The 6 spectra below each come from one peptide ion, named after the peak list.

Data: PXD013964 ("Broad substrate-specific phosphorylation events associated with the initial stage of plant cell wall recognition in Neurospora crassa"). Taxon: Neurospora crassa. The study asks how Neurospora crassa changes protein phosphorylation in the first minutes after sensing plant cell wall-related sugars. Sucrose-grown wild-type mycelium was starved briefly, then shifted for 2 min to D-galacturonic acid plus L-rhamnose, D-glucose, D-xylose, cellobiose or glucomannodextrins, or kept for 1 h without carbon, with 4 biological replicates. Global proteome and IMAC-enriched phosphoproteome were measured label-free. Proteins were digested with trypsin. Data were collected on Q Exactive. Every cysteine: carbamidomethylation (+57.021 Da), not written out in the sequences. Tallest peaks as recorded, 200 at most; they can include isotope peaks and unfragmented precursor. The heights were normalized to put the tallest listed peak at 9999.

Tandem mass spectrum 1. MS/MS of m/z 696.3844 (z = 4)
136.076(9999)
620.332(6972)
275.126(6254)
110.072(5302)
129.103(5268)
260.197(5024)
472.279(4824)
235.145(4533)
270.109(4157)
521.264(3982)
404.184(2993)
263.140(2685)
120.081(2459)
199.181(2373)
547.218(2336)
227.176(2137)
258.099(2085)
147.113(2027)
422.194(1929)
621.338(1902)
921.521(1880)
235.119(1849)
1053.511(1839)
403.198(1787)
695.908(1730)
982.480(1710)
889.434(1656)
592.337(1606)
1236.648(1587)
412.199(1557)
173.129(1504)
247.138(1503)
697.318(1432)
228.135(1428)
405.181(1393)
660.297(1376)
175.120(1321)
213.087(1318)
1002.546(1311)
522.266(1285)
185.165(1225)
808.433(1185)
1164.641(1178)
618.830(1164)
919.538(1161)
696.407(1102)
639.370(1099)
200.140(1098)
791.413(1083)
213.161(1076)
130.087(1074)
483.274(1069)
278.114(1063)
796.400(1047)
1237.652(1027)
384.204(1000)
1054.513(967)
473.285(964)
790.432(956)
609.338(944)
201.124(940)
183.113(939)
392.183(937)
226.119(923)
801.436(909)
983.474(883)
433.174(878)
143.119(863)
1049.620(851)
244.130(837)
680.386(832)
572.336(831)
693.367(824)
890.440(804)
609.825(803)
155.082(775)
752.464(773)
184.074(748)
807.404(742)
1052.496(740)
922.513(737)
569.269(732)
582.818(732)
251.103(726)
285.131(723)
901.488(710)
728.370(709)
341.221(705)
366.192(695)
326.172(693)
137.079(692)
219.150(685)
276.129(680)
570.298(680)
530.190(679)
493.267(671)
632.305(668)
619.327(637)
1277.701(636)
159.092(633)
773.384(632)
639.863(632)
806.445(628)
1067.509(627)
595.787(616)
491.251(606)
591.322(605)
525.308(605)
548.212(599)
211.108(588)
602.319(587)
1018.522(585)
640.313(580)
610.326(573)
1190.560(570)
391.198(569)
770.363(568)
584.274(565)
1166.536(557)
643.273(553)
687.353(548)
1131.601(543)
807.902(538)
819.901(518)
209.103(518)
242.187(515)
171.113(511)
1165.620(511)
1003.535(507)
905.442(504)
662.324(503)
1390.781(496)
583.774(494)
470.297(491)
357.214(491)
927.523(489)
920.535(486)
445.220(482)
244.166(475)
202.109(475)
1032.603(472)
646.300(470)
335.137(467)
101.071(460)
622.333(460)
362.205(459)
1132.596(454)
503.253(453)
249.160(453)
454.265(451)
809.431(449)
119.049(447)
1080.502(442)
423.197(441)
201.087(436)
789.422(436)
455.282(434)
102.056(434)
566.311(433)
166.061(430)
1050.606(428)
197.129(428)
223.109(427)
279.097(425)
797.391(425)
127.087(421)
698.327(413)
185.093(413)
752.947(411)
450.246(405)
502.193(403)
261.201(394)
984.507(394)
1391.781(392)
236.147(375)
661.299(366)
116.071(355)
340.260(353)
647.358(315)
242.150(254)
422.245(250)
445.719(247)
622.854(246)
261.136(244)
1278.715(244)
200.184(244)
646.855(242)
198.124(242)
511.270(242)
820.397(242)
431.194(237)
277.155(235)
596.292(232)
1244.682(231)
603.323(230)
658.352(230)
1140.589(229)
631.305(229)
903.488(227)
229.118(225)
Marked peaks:
147.113,y1 +K
260.197,y2 +L
472.279,y4 +PD
609.338,y5 +H
808.433,y7 +QA
921.521,y8 +L
1049.620,y9 +K
525.308,y9 2+
1164.641,y10 +D
582.818,y10 2+
639.370,y11 2+ +L
275.126,b2 +HH
422.194,b3 +F
521.264,b4 +V
261.136,b4 2+
620.332,b5 +V
889.434,b8 +PGD
445.220,b8 2+
1052.496,b9 +Y
1166.536,b10 +N
583.774,b10 2+
640.313,b11 2+ +L
129.103,y1-H2O
130.087,y1-NH3
242.187,y2-H2O
357.214,y3-H2O
454.265,y4-H2O
591.322,y5-H2O
790.432,y7-H2O
791.413,y7-NH3
404.184,b3-H2O
503.253,b4-H2O
602.319,b5-H2O
631.305,b11-H2O 2+
801.436,b14-NH3 2+
493.267,a4
592.337,a5
127.087,PG-CO internal
155.082,PG internal
185.093,PD-CO internal
197.129,VP internal
199.181,LI-CO internal
200.140,NL-CO internal
201.124,LD-CO internal
209.103,AH internal
213.087,PD internal
227.176,LI internal
228.135,NL internal
229.118,LD internal
235.119,HP internal
242.150,LQ internal
244.130,DK internal
251.103,DY-CO internal
270.109,PGD internal
278.114,YN internal
279.097,DY internal
326.172,PDL internal
340.260,LIL internal
341.221,NLI internal
384.204,HFV internal
391.198,YNL internal
433.174,PGDY internal
450.246,LQAH internal
470.297,LLDK internal
483.274,HFVV internal
547.218,PGDYN internal
660.297,PGDYNL internal
101.071,imm. Q
110.072,imm. H
120.081,imm. F
136.076,imm. Y
137.079,imm. Y isotope
200.184,LI-CO internal isotope
261.201,y2 isotope
276.129,b2 isotope
423.197,b3 isotope
445.719,b8 2+ isotope
473.285,y4 isotope
522.266,b4 isotope
584.274,b10 2+ isotope
603.323,b5-H2O isotope
621.338,b5 isotope
661.299,PGDYNL internal isotope
809.431,y7 isotope
890.440,b8 isotope
Candidates, best first: {"HHFVVPGDYNLILLDKLQAHPDLK": 0.99}
PTMs: none
Error: +4.3 ppm
Intensity explained: 59%

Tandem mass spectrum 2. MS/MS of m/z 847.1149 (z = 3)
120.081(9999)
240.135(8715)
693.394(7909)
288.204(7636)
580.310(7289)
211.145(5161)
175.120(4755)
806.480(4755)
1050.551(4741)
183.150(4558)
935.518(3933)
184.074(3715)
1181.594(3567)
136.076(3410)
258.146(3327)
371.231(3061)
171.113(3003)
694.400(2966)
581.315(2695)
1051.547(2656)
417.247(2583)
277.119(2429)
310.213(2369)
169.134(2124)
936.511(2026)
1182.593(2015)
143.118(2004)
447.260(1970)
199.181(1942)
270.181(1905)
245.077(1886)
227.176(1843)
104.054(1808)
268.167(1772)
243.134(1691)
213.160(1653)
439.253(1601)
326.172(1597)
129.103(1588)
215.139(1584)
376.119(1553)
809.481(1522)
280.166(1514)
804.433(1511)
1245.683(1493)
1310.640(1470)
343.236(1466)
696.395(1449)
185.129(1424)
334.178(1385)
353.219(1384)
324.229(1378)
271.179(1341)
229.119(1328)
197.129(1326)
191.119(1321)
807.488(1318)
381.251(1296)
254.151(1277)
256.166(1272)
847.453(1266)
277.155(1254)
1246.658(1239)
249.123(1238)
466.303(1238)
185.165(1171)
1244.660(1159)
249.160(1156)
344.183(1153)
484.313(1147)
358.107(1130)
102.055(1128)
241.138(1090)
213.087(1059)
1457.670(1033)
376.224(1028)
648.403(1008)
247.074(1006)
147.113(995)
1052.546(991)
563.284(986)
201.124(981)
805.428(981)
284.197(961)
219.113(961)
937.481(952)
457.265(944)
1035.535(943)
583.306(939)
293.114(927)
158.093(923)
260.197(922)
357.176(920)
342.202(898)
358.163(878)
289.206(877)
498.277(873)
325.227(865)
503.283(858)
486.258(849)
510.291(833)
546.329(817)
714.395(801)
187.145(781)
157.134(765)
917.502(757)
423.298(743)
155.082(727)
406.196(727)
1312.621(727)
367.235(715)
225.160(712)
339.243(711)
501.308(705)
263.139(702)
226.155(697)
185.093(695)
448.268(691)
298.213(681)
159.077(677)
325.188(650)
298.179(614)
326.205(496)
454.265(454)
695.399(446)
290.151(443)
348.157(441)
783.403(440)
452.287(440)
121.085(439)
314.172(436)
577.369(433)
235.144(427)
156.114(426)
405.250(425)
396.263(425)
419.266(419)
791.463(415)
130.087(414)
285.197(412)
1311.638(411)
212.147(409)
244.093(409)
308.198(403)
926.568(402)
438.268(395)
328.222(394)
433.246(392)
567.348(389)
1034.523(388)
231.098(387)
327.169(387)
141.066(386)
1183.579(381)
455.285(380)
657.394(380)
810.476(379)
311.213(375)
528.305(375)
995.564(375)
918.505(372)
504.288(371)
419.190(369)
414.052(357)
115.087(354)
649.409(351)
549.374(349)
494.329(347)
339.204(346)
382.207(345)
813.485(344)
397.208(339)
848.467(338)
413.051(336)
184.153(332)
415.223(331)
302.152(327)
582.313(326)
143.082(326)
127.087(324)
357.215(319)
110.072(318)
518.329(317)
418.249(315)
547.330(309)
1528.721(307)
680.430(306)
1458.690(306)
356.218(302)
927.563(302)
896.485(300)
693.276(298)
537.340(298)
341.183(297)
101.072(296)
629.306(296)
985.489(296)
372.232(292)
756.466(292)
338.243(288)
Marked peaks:
175.120,y1 +R
288.204,y2 +L
417.247,y3 +E
580.310,y4 +Y
693.394,y5 +I
806.480,y6 +I
935.518,y7 +E
1050.551,y8 +D
1181.594,y9 +M
1310.640,y10 +E
1528.721,y12 +AF
159.077,b2 +GT
258.146,b3 +V
371.231,b4 +L
484.313,b5 +I
714.395,b7 +ET
158.093,y1-NH3
271.179,y2-NH3
563.284,y4-NH3
917.502,y7-H2O
141.066,b2-H2O
240.135,b3-H2O
353.219,b4-H2O
466.303,b5-H2O
696.395,b7-H2O
809.481,b8-H2O
343.236,a4
115.087,AA-CO internal
143.082,AA internal
157.134,LA-CO internal
185.129,LA internal
185.165,VL-CO internal
187.145,TI-CO internal
191.119,AF-CO internal
197.129,TI-H2O internal
199.181,LI-CO internal
201.124,TV internal
213.087,ET-H2O internal
213.160,VL internal
215.139,TI internal
219.113,AF internal
227.176,LI internal
231.098,ET internal
243.134,IE internal
245.077,DE internal
247.074,MD internal
249.123,FE-CO internal
249.160,IY-CO internal
256.166,LAA internal
277.119,FE internal
277.155,IY internal
290.151,AAF internal
293.114,YE internal
298.213,ILA internal
310.213,TIL-H2O internal
326.172,IET-H2O internal
328.222,TIL internal
344.183,IET internal
348.157,AFE internal
356.218,LIE internal
358.107,EMD-H2O internal
358.163,DEI internal
376.119,EMD internal
406.196,IYE internal
455.285,VLIE internal
457.265,LIET internal
102.055,imm. E
104.054,imm. M
120.081,imm. F
136.076,imm. Y
121.085,imm. F isotope
241.138,b3-H2O isotope
289.206,y2 isotope
311.213,TIL-H2O internal isotope
372.232,b4 isotope
418.249,y3 isotope
581.315,y4 isotope
582.313,y4 2nd isotope
694.400,y5 isotope
695.399,y5 2nd isotope
807.488,y6 isotope
918.505,y7-H2O isotope
1051.547,y8 isotope
1052.546,y8 2nd isotope
1182.593,y9 isotope
1311.638,y10 isotope
Candidates, best first: {"GTVLIETILAAFEMDEIIYELR": 0.99}
PTMs: none
Error: -2.5 ppm
Intensity explained: 62%

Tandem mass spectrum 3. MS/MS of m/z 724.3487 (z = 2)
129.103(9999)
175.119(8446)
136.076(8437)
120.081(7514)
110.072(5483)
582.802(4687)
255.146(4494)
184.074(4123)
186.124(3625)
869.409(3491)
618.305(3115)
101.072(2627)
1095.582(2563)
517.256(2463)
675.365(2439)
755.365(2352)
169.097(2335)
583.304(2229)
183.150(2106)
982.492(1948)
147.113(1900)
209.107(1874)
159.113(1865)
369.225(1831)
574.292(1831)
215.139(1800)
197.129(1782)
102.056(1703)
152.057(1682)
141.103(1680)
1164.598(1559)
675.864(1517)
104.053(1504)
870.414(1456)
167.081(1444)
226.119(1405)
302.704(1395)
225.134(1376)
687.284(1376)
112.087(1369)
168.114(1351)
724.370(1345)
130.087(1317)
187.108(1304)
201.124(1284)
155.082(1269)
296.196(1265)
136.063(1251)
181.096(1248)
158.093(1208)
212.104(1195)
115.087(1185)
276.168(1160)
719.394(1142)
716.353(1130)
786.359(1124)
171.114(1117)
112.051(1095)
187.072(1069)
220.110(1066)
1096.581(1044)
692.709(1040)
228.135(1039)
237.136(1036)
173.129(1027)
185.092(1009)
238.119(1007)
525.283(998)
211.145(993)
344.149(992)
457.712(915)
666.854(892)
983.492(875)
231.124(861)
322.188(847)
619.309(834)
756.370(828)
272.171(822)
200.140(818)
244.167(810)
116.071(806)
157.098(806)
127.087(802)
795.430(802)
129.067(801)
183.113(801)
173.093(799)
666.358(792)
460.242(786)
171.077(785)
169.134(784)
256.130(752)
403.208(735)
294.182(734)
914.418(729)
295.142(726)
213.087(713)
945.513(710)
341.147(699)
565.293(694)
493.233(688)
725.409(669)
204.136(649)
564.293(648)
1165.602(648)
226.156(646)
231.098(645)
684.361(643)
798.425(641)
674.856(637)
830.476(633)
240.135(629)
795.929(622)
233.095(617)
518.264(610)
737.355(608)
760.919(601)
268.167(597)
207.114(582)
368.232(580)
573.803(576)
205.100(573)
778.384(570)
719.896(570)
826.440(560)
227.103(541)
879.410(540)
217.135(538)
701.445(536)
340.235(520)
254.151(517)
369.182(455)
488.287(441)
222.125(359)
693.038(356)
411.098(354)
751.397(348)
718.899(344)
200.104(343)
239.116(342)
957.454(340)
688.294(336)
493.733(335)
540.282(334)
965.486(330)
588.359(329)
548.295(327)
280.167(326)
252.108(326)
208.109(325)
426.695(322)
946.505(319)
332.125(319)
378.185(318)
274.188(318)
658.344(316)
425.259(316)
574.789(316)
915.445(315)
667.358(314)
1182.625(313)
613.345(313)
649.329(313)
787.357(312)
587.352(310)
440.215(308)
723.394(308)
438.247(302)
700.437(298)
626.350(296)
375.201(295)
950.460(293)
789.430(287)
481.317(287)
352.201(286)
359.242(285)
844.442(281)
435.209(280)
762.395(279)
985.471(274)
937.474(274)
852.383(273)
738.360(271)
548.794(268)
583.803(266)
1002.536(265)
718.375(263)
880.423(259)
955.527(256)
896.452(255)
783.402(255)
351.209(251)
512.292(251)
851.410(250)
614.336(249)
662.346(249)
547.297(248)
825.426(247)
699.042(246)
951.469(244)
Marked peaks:
175.119,y1 +R
403.208,y3 +PM
517.256,y5 +GG
618.305,y6 +T
755.365,y7 +H
378.185,y7 2+
869.409,y8 +N
435.209,y8 2+
982.492,y9 +L
1095.582,y10 +L
548.295,y10 2+
186.124,b2 +GK
158.093,y1-NH3
737.355,y7-H2O
369.182,y7-H2O 2+
852.383,y8-NH3
426.695,y8-NH3 2+
1164.598,y11-H3PO4
582.802,y11-H3PO4 2+
168.114,b2-H2O
169.097,b2-NH3
255.146,b3-H3PO4
368.232,b4-H3PO4
481.317,b5-H3PO4
914.418,b8-NH3
457.712,b8-NH3 2+
675.365,precursor-H3PO4 2+
212.104,GGP internal
104.053,imm. M
110.072,imm. H
112.087,imm. R-NH3
518.264,y5 isotope
548.794,y10 2+ isotope
583.304,y11-H3PO4 2+ isotope
583.803,y11-H3PO4 2+ 2nd isotope
619.309,y6 isotope
675.864,precursor-H3PO4 2+ isotope
738.360,y7-H2O isotope
756.370,y7 isotope
870.414,y8 isotope
983.492,y9 isotope
1096.581,y10 isotope
1165.602,y11-H3PO4 isotope
Candidates, best first: {"GKS(ph)LLNHTGGPMR": 0.99}
PTMs: phosphorylation on S3
Error: +1.8 ppm
Intensity explained: 34%

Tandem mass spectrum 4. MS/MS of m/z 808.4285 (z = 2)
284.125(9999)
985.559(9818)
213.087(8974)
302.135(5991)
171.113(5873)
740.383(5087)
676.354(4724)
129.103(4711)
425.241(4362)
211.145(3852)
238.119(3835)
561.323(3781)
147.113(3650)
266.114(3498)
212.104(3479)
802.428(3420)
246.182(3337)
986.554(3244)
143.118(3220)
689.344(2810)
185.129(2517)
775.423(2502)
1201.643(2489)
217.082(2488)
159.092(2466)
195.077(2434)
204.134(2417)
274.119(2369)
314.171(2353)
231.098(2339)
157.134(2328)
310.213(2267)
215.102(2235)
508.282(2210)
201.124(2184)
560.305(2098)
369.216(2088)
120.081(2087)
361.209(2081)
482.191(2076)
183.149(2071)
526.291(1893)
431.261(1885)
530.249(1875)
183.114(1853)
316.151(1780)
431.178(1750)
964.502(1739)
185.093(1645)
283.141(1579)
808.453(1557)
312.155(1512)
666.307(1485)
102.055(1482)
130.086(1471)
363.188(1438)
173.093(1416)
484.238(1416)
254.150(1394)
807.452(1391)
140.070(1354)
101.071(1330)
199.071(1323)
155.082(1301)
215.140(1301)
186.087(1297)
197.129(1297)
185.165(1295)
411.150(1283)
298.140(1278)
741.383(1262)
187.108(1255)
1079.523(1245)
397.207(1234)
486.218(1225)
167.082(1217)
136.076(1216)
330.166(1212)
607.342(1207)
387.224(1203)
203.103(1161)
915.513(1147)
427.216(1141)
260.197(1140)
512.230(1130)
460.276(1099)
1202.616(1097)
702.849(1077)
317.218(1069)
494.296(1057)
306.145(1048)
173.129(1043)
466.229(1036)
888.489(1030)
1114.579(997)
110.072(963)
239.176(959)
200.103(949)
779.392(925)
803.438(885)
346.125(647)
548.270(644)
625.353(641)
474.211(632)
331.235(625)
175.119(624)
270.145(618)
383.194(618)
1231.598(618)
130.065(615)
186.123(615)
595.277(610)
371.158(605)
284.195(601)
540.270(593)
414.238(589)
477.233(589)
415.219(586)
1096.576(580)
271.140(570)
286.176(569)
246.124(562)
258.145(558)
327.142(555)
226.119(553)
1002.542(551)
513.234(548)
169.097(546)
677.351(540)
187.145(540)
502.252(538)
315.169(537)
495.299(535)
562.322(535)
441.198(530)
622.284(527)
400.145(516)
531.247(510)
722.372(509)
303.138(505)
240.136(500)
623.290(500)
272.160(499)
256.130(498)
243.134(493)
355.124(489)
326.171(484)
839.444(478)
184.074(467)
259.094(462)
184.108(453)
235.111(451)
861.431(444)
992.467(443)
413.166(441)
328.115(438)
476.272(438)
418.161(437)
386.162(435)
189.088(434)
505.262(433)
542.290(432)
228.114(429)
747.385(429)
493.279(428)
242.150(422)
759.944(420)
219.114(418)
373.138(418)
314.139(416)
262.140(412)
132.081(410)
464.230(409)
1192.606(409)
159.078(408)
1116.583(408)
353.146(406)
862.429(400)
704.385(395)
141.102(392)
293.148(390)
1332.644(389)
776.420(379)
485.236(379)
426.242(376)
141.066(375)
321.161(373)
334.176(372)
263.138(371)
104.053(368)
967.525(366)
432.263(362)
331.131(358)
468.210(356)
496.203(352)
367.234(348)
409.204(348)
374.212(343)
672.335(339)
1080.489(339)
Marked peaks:
147.113,y1 +K
246.182,y2 +V
361.209,y3 +D
460.276,y4 +V
561.323,y5 +T
676.354,y6 +D
775.423,y7 +V
985.559,y9 +PL
493.279,y9 2+
1201.643,y11 +SE
231.098,b2 +ET
302.135,b3 +A
415.219,b4 +L
502.252,b5 +S
129.103,y1-H2O
130.086,y1-NH3
1096.576,y10-H2O
213.087,b2-H2O
284.125,b3-H2O
397.207,b4-H2O
484.238,b5-H2O
102.055,a1
203.103,a2
387.224,a4
254.150,ALS-H2O internal
272.160,ALS internal
286.176,TAL internal
298.140,VDT-H2O internal
310.213,PLV internal
312.155,LSE-H2O internal
314.171,VDV internal
316.151,VDT internal
330.166,LSE internal
425.241,PLVD internal
431.178,DTVD internal
526.291,PLVDT internal
625.353,PLVDTV internal
303.138,b3 isotope
426.242,PLVD internal isotope
562.322,y5 isotope
677.351,y6 isotope
776.420,y7 isotope
986.554,y9 isotope
Candidates, best first: {"ETALSEPLVDTVDVK": 0.99}
PTMs: none
Error: +4.5 ppm
Intensity explained: 38%

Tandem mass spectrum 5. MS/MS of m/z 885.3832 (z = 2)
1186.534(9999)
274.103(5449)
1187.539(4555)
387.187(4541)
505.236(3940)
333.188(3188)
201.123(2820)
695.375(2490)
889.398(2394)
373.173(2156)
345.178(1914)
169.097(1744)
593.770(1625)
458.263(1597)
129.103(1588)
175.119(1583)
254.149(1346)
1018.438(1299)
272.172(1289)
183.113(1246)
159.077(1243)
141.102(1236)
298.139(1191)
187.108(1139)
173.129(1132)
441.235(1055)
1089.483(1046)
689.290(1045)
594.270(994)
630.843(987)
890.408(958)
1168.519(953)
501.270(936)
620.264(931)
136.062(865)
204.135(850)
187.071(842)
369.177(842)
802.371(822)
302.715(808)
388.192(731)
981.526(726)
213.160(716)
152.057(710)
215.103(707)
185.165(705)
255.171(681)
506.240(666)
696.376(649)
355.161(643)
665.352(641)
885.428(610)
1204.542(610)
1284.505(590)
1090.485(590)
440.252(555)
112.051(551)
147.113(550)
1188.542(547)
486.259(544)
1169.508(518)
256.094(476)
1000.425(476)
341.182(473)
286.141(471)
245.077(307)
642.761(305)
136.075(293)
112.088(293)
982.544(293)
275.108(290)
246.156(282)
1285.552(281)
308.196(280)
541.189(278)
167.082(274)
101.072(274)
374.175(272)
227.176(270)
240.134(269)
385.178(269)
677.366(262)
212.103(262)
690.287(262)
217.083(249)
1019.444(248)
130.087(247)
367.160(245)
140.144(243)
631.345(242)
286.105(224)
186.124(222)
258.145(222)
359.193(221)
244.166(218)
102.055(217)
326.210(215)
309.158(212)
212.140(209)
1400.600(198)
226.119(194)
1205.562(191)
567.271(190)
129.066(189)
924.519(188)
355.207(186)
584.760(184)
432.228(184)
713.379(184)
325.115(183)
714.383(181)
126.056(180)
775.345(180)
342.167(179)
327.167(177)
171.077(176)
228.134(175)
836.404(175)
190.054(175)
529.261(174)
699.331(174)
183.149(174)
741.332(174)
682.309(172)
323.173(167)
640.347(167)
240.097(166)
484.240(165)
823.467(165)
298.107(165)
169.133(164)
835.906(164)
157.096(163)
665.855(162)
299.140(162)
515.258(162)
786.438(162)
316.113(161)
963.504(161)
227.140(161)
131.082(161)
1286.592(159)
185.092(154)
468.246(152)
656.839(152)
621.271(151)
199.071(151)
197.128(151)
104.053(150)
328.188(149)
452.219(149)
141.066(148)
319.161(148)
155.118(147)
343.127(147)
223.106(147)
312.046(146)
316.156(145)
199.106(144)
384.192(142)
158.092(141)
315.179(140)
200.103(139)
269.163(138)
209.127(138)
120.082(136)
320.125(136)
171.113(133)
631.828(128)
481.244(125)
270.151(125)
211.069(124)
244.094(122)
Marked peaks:
175.119,y1 +R
246.156,y2 +A
333.188,y3 +S
505.236,y5 +GD
620.264,y6 +D
1284.505,y12
642.761,y12 2+
201.123,b2 +LS
387.187,b4 +AD
486.259,b5 +V
158.092,y1-NH3
315.179,y3-H2O
689.290,y7-H3PO4
802.371,y8-H3PO4
889.398,y9-H3PO4
1018.438,y10-H3PO4
1089.483,y11-H3PO4
1186.534,y12-H3PO4
593.770,y12-H3PO4 2+
183.113,b2-H2O
254.149,b3-H2O
369.177,b4-H2O
468.246,b5-H2O
173.129,a2
244.166,a3
359.193,a4
458.263,a5
131.082,SA-CO internal
141.066,SA-H2O internal
141.102,PA-CO internal
159.077,SA internal
169.097,PA internal
169.133,VP-CO internal
187.071,AD internal
187.108,DV-CO internal
197.128,VP internal
199.071,ES-H2O internal
215.103,DV internal
217.083,ES internal
256.094,SAD-H2O internal
274.103,SAD internal
286.141,ADV internal
298.139,PAE internal
373.173,SADV internal
102.055,imm. E
112.088,imm. R-NH3
275.108,SAD internal isotope
299.140,PAE internal isotope
374.175,SADV internal isotope
388.192,b4 isotope
506.240,y5 isotope
594.270,y12-H3PO4 2+ isotope
621.271,y6 isotope
690.287,y7-H3PO4 isotope
890.408,y9-H3PO4 isotope
1019.444,y10-H3PO4 isotope
1090.485,y11-H3PO4 isotope
1187.539,y12-H3PO4 isotope
1188.542,y12-H3PO4 2nd isotope
Candidates, best first: {"LSADVPAESLS(ph)DGDSAR": 0.90, "LSADVPAES(ph)LSDGDSAR": 0.05}
Same sequence; the site is what is uncertain.
PTMs: phosphorylation on S11
Error: +0.1 ppm
Intensity explained: 65%

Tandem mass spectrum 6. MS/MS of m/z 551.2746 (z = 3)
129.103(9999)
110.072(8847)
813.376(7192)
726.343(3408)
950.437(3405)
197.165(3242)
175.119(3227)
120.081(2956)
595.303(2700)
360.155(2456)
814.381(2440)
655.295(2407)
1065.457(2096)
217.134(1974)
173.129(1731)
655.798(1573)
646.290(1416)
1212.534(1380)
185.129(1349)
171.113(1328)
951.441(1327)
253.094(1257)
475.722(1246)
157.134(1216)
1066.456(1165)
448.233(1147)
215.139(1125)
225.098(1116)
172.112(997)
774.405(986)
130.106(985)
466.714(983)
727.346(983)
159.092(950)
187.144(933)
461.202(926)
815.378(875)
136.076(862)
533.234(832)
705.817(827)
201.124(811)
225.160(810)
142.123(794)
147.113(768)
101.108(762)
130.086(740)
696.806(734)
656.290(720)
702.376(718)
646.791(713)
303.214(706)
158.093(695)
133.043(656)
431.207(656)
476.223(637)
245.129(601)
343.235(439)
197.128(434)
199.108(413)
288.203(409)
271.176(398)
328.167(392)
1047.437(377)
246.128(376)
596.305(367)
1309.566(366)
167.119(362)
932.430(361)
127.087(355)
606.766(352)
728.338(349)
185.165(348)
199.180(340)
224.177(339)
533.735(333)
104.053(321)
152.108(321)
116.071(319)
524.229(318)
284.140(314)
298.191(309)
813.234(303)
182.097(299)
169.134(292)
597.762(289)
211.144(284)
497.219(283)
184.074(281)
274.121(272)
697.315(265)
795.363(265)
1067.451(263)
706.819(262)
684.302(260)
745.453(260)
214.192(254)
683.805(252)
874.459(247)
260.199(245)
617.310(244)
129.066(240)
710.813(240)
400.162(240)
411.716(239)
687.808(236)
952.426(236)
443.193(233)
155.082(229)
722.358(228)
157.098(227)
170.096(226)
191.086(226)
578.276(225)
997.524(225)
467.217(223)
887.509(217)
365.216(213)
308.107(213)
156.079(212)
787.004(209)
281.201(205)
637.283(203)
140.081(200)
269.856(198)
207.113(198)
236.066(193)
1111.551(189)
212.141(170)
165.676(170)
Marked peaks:
175.119,y1 +R
288.203,y2 +L
448.233,y3 +C
595.303,y4 +F
726.343,y5 +M
813.376,y6 +S
950.437,y7 +H
475.722,y7 2+
1065.457,y8 +D
533.234,y8 2+
1212.534,y9 +F
606.766,y9 2+
1309.566,y10 +P
655.295,y10 2+
705.817,y11 2+ +T
343.235,b3 +KIT
702.376,b6 +PFD
158.093,y1-NH3
271.176,y2-NH3
431.207,y3-NH3
578.276,y4-NH3
795.363,y6-H2O
932.430,y7-H2O
466.714,y7-H2O 2+
1047.437,y8-H2O
524.229,y8-H2O 2+
597.762,y9-H2O 2+
646.290,y10-H2O 2+
696.806,y11-H2O 2+
224.177,b2-H2O
225.160,b2-NH3
411.716,b7-NH3 2+
101.108,a1
214.192,a2
171.113,TP-CO internal
187.144,IT-CO internal
197.128,IT-H2O internal
199.108,TP internal
215.139,IT internal
217.134,PF-CO internal
225.098,HS internal
245.129,PF internal
246.128,CL-CO internal
253.094,DH internal
274.121,CL internal
308.107,FC internal
360.155,PFD internal
400.162,FDH internal
461.202,TPFD internal
104.053,imm. M
110.072,imm. H
120.081,imm. F
133.043,imm. C(cam)
467.217,y7-H2O 2+ isotope
476.223,y7 2+ isotope
533.735,y8 2+ isotope
596.305,y4 isotope
646.791,y10-H2O 2+ isotope
655.798,y10 2+ isotope
727.346,y5 isotope
814.381,y6 isotope
815.378,y6 2nd isotope
951.441,y7 isotope
1066.456,y8 isotope
1067.451,y8 2nd isotope
Candidates, best first: {"KITPFDHSMFCLR": 0.99}
PTMs: only the fixed ones
Error: +0.6 ppm
Intensity explained: 67%